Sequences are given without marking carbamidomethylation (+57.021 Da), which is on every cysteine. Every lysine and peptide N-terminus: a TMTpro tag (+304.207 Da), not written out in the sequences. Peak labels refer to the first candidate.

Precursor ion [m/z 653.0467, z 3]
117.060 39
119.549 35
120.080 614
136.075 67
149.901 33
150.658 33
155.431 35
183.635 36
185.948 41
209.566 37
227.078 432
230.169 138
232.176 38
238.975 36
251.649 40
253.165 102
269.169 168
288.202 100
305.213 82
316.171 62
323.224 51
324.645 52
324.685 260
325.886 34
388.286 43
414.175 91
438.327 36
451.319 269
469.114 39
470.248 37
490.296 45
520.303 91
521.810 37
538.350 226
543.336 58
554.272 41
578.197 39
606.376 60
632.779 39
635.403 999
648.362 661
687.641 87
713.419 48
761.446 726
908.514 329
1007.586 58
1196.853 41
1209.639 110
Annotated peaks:
| m/z | ion |
|---|---|
| 635.403 | y3 |
| 761.446 | b4 |
| 648.362 | b3 |
| 120.080 | immonium F |
| 908.514 | b5 |
| 451.319 | y1 |
| 538.350 | y2 |
| 1209.639 | b8 |
| 520.303 | b2 |
| 305.213 | tag ion |
| 1007.586 | b6 |
Suggested sequence: TNQLFVSDIPSK
Conf.: high
Other candidates: nothing close
Mods: only the fixed ones
Chemical formula: C76[13C]14H147N17[15N]4O26
Calculated monoisotopic mass: 1956.1177 Da
Measured neutral mass: 1956.118 Da
Order not shown by the fragments: T1-N2, S7-D8

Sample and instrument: Cleaved with trypsin. Acquired on Orbitrap Exploris 480. Peaks come from MaxQuant's processed lists, in which most multiply charged fragments are given as 1+.